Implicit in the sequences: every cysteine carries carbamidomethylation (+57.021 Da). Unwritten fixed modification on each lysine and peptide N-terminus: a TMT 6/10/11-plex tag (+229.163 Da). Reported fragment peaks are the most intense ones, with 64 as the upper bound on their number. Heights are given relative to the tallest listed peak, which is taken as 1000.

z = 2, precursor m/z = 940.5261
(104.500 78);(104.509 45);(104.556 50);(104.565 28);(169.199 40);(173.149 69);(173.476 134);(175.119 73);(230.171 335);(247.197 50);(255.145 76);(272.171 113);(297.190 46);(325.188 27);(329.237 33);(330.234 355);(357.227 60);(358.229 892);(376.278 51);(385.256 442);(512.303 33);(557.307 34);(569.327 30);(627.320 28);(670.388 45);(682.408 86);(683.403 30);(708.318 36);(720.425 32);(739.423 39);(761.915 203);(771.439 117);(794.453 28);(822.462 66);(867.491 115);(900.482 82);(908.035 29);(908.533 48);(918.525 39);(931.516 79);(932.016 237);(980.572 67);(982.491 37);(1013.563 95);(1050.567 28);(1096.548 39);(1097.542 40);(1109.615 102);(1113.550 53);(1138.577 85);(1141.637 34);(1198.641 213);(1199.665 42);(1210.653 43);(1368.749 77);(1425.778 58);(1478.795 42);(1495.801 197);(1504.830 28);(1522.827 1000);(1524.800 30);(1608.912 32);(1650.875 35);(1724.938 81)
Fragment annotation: 175.12: y1 | 272.17: y2 | 385.26: y3 | 557.31: y5 | 670.39: y6 | 771.44: y7 | 900.48: y8 | 1013.56: y9 | 1198.64: y11 | 1368.75: y13 | 1425.78: y14 | 1522.83: y15 | 761.92: y15++ | 358.23: b1 | 512.30: b3 | 569.33: b4 | 682.41: b5 | 739.42: b6 | 867.49: b7 | 980.57: b8 | 1109.62: b9 | 1210.65: b10 | 1495.80: b13 | 255.15: y2-NH3 | 330.23: a1 | 931.52: precursor-H2O++ | 932.02: precursor-NH3++ | 325.19: int. PGGI | 230.17: whole tag
Putative peptide: QPGGIGQLETLGDLPR (0.99)
Theoretical neutral mass: 1879.0366 Da
Explained intensity: 76%
Protein: Protein-tyrosine sulfotransferase (CHLRE_09g390350v5, A0A2K3DDK1)
Precursor neutral mass: 1879.038 Da
Residues whose order the peaks leave open: G12-D13

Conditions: Sample source (organism): Chlamydomonas reinhardtii. Cells grown in TAP or nitrogen-free TAP under continuous light at 25 °C; extracellular vesicles isolated from culture medium and proteins analysed by LC-MS/MS on an Orbitrap Fusion. Sample details: material: extracellular vesicles from culture medium. The protease here was trypsin. Peptides were fragmented with HCD and the spectra were recorded on Orbitrap Fusion.